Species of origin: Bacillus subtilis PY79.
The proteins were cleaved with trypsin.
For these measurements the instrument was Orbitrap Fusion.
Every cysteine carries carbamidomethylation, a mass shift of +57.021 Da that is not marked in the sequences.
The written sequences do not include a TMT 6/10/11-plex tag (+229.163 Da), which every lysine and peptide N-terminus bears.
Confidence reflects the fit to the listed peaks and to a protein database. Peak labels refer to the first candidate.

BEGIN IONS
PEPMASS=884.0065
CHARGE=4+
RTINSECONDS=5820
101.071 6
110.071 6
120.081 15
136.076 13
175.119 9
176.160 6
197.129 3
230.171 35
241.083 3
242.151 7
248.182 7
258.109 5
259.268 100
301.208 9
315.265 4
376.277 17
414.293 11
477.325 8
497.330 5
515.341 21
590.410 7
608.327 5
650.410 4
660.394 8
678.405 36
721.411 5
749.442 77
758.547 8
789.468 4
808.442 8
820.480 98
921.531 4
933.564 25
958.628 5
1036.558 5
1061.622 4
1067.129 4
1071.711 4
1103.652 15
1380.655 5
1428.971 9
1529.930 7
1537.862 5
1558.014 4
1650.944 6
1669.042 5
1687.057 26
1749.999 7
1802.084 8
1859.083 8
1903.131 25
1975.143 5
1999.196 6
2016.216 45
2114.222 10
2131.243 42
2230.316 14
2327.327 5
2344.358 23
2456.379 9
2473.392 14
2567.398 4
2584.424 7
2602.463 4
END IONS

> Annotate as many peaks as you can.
{"Imm-Q": 101.071, "Imm-Y": 136.076, "y1": 175.119, "intact tag": 230.171, "internal LQ": 242.151, "internal QE": 258.109, "b1": 301.208, "b2": 414.293, "b3-H2O": 497.330, "b3": 515.341, "a4": 650.410, "b4-H2O": 660.394, "b4": 678.405, "b5": 749.442, "y4": 758.547, "b6": 820.480, "b7": 933.564, "y6": 958.628, "b8": 1061.622, "y7": 1071.711, "y8": 1428.971, "y9": 1558.014, "y10-H2O": 1669.042, "y10": 1687.057}

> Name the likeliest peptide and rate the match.
AITYAALQENVDLTNEEKLAELLKR
Estimated probability: 99%
Other contenders: none

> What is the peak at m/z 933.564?
The ion at m/z 933.564 is b7, corresponding to the first 7 residues (AITYAAL), charge 1+.

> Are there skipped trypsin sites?
Yes, 2: after K18 and K24.